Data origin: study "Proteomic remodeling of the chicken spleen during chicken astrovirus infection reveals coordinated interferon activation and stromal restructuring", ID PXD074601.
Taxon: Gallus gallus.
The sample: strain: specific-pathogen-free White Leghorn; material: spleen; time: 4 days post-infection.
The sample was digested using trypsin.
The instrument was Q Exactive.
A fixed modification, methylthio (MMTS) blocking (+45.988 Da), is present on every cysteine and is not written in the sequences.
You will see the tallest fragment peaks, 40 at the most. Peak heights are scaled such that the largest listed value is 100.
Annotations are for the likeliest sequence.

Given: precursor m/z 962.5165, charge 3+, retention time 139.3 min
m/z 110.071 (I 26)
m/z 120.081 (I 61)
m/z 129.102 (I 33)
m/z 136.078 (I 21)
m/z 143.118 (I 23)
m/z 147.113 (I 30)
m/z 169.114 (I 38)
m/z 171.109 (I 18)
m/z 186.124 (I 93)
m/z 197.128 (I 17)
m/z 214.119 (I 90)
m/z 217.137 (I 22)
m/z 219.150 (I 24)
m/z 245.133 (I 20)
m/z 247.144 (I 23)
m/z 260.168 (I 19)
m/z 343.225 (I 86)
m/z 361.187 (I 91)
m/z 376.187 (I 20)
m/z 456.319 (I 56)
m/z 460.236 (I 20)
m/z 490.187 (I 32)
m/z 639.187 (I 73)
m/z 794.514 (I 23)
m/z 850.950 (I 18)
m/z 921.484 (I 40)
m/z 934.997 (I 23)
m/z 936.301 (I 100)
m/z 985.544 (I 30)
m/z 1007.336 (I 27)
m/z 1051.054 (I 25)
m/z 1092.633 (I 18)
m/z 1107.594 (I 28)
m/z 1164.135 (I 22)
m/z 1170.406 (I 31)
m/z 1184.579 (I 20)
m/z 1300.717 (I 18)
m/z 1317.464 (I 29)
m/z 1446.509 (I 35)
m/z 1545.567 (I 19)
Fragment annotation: y4 (456.319), y17(2+) (921.484), y1-H2O (129.102), y1 (147.113), y18(2+) (985.544), y20(2+) (1107.594), immonium H (110.071), y19(2+) (1051.054), a2 (143.118), y21(2+) (1164.135), immonium Y (136.078), y10 (1092.633), y24(2+) (1300.717)
Assignment: AVDSSVLLMKPEADLSHSSVYSLLPVK (high, 90%)
Matched intensity: 26%
Bonds covered: 9 of 26
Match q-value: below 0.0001
Observed mass: 2884.528 Da
Order not shown by the fragments: A1-D3, S4-V6, P11-H17, S18-L23, L24-V26